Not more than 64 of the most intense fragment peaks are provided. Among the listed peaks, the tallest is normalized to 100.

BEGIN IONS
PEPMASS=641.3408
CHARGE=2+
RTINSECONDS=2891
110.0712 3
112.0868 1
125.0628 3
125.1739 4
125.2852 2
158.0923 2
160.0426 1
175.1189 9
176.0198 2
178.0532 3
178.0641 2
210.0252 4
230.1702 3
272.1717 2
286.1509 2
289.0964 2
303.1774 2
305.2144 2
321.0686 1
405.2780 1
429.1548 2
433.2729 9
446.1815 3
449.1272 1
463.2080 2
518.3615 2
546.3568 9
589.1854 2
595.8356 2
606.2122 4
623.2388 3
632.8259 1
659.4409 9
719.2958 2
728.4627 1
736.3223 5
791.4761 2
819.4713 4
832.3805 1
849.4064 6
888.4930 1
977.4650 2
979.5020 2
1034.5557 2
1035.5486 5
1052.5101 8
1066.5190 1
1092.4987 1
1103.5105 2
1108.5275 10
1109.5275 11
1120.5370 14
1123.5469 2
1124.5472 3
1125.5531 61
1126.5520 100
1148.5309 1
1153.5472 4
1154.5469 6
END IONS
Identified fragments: 175.12: y1 +R, 303.18: y2 +Q, 463.21: y3 +C(cam), 623.24: y4 +C(cam), 736.32: y5 +L, 849.41: y6 +I, 433.27: b1 +(tmtpro)-Q, 546.36: b2 +I, 659.44: b3 +L, 819.47: b4 +C(cam), 979.50: b5 +C(cam), 158.09: y1-NH3, 286.15: y2-NH3, 446.18: y3-NH3, 606.21: y4-NH3, 719.30: y5-NH3, 832.38: y6-NH3, 405.28: a1, 518.36: a2, 791.48: a4, 632.83: prec-NH3++, 449.13: int. C(cam)C(cam)Q, 112.09: immonium R-NH3, 305.21: intact tag
ID: (tmtpro)-QILC(cam)C(cam)QR (confidence 99%)
Calculated mass: 1280.6654 Da; Precursor mass error: +1.3 ppm; Matched intensity: 23%; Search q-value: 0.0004; Neutral mass: 1280.667 Da; Order not fixed by the main ion series: none

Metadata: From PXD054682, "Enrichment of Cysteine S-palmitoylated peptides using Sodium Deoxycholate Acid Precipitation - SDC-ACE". Species listed for the study: Acyrthosiphon pisum and Mus musculus. Conditions of this sample: material: tissue membrane protein fraction (pooled TMT mix of six tissues); tmt channels: kidney, heart, brain, liver, brown adipose tissue, white adipose tissue (2 replicates each), tissue mixture; extract: SDC-ACE enriched de-palmitoylated peptides; method: TMTpro labelling, high pH RP fractionation, Orbitrap Exploris 480, HCD; fraction: high pH fraction 04. The digesting enzyme was trypsin. The fragmentation method was HCD.